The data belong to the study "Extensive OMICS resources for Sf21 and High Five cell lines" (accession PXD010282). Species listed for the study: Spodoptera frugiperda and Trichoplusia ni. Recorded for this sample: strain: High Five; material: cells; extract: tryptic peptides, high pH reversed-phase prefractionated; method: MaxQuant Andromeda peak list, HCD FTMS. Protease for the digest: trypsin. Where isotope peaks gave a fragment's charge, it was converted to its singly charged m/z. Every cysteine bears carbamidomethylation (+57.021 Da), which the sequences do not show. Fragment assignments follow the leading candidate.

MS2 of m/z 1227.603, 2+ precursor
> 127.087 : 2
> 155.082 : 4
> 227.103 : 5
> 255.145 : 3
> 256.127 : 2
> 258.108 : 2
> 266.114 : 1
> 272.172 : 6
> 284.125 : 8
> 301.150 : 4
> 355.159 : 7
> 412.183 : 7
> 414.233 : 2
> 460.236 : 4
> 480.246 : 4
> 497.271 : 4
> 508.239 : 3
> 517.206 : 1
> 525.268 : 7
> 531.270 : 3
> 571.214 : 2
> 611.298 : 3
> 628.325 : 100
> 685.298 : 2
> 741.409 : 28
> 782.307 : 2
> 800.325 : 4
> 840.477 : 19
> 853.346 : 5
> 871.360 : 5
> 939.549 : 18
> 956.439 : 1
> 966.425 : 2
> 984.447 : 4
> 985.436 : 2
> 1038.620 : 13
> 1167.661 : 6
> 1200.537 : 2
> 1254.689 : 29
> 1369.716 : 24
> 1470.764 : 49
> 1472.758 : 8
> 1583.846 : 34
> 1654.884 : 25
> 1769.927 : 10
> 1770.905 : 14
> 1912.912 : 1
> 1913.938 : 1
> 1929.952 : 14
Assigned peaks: a2 = 127.087, b2 = 155.082, internal-PE = 227.103, y2-NH3 = 255.145, a3 = 256.127, internal-EQ = 258.108, b3-H2O = 266.114, y2 = 272.172, b3 = 284.125, internal-PEQ = 355.159, b4 = 412.183, y4 = 460.236, a5 = 497.271, b5-NH3 = 508.239, internal-QLCD = 517.206, b5 = 525.268, y5 = 531.270, y6-NH3 = 611.298, y6 = 628.325, b6 = 685.298, y7 = 741.409, b7-H2O = 782.307, b7 = 800.325, y8 = 840.477, b8-H2O = 853.346, b8 = 871.360, y9 = 939.549, b9 = 984.447, y10 = 1038.620, y11 = 1167.661, y12 = 1254.689, y13 = 1369.716, y14 = 1470.764, y15 = 1583.846, y16 = 1654.884, y17 = 1769.927, y18-NH3 = 1912.912, y18 = 1929.952
Rank 1: GPEQLCDALTDSEVVVIPAGMPR (confidence 99%)
Mods: only the fixed ones | Calculated monoisotopic mass: 2453.1930 Da | Backbone bonds with an ion: 19 of 22 | Organism: Trichoplusia ni | Neutral mass: 2453.191 Da | Stretches of unproven order: G1-P2, G20-M21, P22-R23